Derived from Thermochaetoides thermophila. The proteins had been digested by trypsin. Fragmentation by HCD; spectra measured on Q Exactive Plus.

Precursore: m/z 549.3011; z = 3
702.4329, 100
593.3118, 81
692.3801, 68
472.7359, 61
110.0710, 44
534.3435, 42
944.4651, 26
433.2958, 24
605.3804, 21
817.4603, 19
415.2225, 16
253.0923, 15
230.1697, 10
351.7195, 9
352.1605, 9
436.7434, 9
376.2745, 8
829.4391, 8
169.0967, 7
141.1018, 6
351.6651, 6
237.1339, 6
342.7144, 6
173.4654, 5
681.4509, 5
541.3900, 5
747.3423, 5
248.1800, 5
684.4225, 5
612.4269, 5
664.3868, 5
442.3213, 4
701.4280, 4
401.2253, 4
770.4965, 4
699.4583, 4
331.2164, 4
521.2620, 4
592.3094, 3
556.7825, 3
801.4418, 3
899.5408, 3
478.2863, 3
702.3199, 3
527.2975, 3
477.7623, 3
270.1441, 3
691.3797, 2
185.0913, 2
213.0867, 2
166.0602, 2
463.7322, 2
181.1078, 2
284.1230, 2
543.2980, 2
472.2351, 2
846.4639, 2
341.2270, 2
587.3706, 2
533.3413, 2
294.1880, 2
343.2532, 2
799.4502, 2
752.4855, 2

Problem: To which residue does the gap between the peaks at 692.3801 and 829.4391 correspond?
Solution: A difference of 137.0590 is observed; it matches histidine (H), residue mass 137.0589.

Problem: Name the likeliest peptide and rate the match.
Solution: (tmt)-TFDVHDPATGK(tmt)
Conf.: 99%

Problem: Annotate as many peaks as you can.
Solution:
H immonium	110.0710
internal PA-CO	141.1018
internal PA	169.0967
internal DP-CO	185.0913
internal DP	213.0867
cleaved tag	230.1697
internal VH	237.1339
internal HD	253.0923
internal PAT	270.1441
internal DPA	284.1230
y4-H2O^2	294.1880
b1	331.2164
y5-H2O^2	342.7144
y5^2	351.7195
internal DVH	352.1605
y1	376.2745
b5^2	415.2225
y2	433.2958
b6-H2O^2	463.7322
b6^2	472.7359
y7^2	477.7623
b2	478.2863
b7^2	521.2620
y8^2	527.2975
y3	534.3435
parent-H2O^3	543.2980
b8^2	556.7825
y4-H2O	587.3706
b3	593.3118
y4	605.3804
a4	664.3868
y5-H2O	684.4225
b4	692.3801
y5	702.4329
y6-H2O	799.4502
a5	801.4418
y6	817.4603
b5	829.4391
b6	944.4651

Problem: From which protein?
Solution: Succinate-semialdehyde dehydrogenase (CTHT_0073510, G0SHV5, Chaetomium thermophilum), residues 31 to 41.

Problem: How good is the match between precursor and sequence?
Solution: Calc. m/z 549.3032, error -3.8 ppm.